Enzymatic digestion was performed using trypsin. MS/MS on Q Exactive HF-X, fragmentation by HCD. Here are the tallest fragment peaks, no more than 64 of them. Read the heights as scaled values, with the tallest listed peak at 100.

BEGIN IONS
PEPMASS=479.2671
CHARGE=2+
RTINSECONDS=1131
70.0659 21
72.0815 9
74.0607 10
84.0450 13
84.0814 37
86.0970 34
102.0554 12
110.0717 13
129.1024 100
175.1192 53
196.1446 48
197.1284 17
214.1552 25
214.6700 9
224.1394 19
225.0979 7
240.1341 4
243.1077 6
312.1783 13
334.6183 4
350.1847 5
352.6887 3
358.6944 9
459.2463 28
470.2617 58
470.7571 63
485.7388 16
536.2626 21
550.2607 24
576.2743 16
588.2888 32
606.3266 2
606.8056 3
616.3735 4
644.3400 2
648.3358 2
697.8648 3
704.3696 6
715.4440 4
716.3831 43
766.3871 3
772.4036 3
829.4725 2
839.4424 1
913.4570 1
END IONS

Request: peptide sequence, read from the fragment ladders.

Precursor: m/z 479.2671; charge: 2+; neutral mass: 956.520 Da.

y ions, from the C-terminus, starting at water plus a proton (19.018):
y1 175.1192: +156.1014 = R
y2 312.1783: +137.0591 = H
y3 459.2463: +147.0680 = F
y4 588.2888: +129.0425 = E
y5 716.3831: +128.0943 = K
y6 829.4725: +113.0894 = L/I
Whole peptide (MH+) minus the last y ion: 128.05 = Q

So the match is QIKEFHR, and its mass works out to 956.519 Da. Telling L from I takes more than these masses.

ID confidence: near certain
Fragment annotation: 84.05 -> imm(E-H2O), 84.08 -> imm(K-NH3), 86.10 -> imm(L/I), 102.06 -> imm(E), 110.07 -> imm(H), 175.12 -> y1, 214.16 -> a2, 224.14 -> b2-H2O, 312.18 -> y2, 350.18 -> y5-NH3(2+), 358.69 -> y5(2+), 459.25 -> y3, 470.26 -> parent-H2O(2+), 470.76 -> parent-NH3(2+), 588.29 -> y4, 716.38 -> y5, 766.39 -> b6-NH3, 829.47 -> y6